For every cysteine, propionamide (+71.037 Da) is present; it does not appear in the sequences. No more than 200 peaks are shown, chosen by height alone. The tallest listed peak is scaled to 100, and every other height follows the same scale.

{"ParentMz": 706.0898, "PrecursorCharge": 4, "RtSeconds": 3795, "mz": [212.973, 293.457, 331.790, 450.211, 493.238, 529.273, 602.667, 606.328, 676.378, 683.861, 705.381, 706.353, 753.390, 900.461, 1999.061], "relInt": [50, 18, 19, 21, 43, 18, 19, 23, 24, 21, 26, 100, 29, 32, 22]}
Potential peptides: {"HTGPGILSM(+15.99)ANAGPNTNGSQFFICTAK": 0.60}
Peak labels: y4 493.238, y5 606.328, y6 753.390, y7 900.461, b5 450.211, b7 676.378

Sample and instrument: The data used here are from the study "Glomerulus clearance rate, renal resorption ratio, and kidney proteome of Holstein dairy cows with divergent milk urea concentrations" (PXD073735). The sample under study is from Bos taurus. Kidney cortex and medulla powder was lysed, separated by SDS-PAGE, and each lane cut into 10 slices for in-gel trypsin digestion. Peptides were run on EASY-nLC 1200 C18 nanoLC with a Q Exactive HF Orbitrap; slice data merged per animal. Recorded for this sample: strain: German Holstein; material: kidney cortex and medulla; medium: total mixed ration, 15% crude protein. Proteins were proteolysed with trypsin. Acquisition was done on Q Exactive HF.